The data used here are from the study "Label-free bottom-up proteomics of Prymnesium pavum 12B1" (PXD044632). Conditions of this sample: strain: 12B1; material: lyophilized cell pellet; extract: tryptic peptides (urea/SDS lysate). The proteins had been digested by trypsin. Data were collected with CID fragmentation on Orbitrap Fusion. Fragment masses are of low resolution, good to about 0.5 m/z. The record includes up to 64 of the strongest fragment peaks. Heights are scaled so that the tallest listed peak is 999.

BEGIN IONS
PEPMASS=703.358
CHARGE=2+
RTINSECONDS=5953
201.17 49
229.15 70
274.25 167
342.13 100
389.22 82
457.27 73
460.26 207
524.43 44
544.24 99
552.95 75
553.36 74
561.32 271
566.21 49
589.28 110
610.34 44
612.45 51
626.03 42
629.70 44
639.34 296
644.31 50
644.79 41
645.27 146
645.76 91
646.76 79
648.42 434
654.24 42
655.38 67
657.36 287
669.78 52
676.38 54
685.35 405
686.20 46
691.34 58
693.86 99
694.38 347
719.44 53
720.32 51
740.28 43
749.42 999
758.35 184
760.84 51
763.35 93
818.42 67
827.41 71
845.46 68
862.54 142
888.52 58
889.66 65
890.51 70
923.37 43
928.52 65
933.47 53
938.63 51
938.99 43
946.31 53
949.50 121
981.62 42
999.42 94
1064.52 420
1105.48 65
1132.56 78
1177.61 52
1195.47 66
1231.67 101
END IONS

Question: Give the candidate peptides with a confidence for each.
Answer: DLIDSITSTADVR
Chance of being right: 0.99

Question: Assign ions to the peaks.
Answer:
201.17  a2
229.15  b2
274.25  y2
342.13  b3
389.22  y3
457.27  b4
460.26  y4
544.24  b5
561.32  y5
589.28  y11++
639.34  b6-H2O
645.76  y12++
648.42  y6
657.36  b6
694.38  precursor-H2O++
749.42  y7
758.35  b7
827.41  b8-H2O
862.54  y8
928.52  b9-H2O
949.50  y9
999.42  b10-H2O
1064.52  y10
1132.56  b11
1177.61  y11
1231.67  b12

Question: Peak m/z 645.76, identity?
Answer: m/z 645.76, ion y12++, the last 12 residues (LIDSITSTADVR), charge 2+.

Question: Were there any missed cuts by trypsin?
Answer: No site was missed.

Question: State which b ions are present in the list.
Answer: b2, b3, b4, b5, b6, b7, b11 and b12.

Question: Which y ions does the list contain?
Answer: y2, y3, y4, y5, y6, y7, y8, y9, y10, y11 and y12.